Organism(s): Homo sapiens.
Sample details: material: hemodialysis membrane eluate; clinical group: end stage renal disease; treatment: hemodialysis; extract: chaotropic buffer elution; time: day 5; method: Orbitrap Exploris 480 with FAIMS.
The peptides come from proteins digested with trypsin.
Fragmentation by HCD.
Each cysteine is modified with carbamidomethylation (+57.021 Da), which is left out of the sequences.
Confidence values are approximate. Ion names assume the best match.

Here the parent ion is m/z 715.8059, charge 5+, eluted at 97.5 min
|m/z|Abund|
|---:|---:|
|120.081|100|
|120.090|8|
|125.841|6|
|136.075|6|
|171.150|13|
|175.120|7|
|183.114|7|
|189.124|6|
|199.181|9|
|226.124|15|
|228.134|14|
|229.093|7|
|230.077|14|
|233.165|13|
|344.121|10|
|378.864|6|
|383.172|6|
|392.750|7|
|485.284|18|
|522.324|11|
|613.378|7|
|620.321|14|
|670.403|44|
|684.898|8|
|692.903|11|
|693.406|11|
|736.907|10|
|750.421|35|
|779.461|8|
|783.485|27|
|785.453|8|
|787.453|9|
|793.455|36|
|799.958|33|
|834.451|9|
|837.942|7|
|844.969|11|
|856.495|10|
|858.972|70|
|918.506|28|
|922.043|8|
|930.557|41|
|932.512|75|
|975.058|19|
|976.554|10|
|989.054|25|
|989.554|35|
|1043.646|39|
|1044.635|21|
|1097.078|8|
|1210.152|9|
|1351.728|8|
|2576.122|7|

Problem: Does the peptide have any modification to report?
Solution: No reportable modification.

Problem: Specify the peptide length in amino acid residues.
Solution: A total of 30 residues.

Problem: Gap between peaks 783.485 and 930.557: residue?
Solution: They sit 147.072 apart, and that matches phenylalanine (F) (residue mass 147.068).

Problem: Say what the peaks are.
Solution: 485.284 -> y(4), 613.378 -> y(5) +K, 670.403 -> y(6) +G, 783.485 -> y(7) +L, 930.557 -> y(8) +F, 1043.646 -> y(9) +L, 522.324 -> y(9)++, 692.903 -> y(12)++ +NNI, 750.421 -> y(13)++ +D, 799.958 -> y(14)++ +V, 856.495 -> y(15)++ +I, 228.134 -> b(2) +LN, 736.907 -> b(12)++, 793.455 -> b(13)++ +L, 858.972 -> b(14)++ +M, 932.512 -> b(15)++ +F, 989.054 -> b(16)++ +I, 1210.152 -> b(20)++, 229.093 -> NN internal, 230.077 -> DN internal, 344.121 -> DNN internal, 120.081 -> imm. F, 693.406 -> y(12)++ isotope, 989.554 -> b(16)++ isotope

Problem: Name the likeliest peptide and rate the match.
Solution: LNSQRLVFNRPFLMFIVDNNILFLGKVNRP 0.99

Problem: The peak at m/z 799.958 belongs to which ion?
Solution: Assignment for m/z 799.958: y(14)++, i.e. the last 14 residues (VDNNILFLGKVNRP), charge 2+.